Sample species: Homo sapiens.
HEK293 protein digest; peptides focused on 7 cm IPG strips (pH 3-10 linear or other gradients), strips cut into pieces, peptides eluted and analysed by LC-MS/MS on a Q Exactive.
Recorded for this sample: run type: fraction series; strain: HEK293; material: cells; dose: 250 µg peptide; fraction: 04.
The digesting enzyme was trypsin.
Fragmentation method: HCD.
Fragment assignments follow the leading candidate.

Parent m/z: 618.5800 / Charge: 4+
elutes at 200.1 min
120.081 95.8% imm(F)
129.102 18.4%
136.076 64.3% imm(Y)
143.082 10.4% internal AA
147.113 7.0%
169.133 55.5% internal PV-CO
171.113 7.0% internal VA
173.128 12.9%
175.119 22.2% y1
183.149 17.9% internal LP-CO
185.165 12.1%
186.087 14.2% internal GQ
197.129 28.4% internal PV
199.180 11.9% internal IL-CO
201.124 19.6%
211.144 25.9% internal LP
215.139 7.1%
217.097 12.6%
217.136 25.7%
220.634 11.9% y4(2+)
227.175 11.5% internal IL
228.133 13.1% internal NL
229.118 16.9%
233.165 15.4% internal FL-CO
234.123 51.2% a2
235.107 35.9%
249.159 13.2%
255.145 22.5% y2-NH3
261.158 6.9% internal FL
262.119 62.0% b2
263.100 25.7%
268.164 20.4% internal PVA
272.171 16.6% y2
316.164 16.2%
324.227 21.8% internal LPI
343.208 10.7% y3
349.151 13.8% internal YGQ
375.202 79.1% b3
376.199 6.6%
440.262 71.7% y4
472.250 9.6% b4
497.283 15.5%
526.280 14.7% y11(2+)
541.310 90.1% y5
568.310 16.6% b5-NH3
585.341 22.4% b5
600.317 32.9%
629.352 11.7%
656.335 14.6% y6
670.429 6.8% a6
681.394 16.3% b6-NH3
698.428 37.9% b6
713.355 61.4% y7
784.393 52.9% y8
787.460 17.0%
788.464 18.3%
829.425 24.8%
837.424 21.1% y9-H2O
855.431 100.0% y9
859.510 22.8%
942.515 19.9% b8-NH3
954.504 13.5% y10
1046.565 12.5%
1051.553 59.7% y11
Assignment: NFLPILFNLYGQPVAAGDTPAPR
Confidence: 0.99
Could also be: -
Modifications: none | Mass error: -4.0 ppm | Bond coverage: 16 of 22 | Source protein: RRP12-like protein (RRP12, Q5JTH9) | Protein's organism: Homo sapiens